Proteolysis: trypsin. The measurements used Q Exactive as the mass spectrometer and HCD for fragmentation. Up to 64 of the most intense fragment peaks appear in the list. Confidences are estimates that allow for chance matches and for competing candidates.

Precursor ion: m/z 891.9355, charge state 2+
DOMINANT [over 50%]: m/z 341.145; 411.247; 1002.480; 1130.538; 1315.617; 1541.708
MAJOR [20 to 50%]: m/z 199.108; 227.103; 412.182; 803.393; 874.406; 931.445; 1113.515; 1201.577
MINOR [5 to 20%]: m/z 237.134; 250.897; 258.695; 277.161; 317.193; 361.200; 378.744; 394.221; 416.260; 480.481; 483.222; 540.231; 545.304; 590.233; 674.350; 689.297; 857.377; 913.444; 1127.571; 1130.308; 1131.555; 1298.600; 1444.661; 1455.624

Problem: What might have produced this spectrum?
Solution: VAAPENAQAQEEEVAAR
Posterior probability: 99%
Alternatives: none found

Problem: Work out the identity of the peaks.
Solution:
199.108 internal PE-CO
227.103 internal PE
317.193 y3
341.145 internal PEN
412.182 internal APEN
416.260 y4
545.304 y5
674.350 y6
803.393 y7
913.444 y8-H2O
931.445 y8
1002.480 y9
1113.515 y10-NH3
1130.538 y10
1201.577 y11
1298.600 y12-NH3
1315.617 y12
1444.661 y13
1541.708 y14

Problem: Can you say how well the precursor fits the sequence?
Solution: From the calculated m/z, 891.9345, an error of +1.1 ppm follows.

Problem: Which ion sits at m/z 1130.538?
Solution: You are looking at y10 at m/z 1130.538, which corresponds to the last 10 residues (QAQEEEVAAR), charge 1+.

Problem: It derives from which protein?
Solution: Serine/threonine-protein kinase TOR (LMXM_36_6320, E9AU66), residues 1210 to 1226.

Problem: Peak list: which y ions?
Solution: y3, y4, y5, y6, y7, y8, y9, y10, y11, y12, y13 and y14.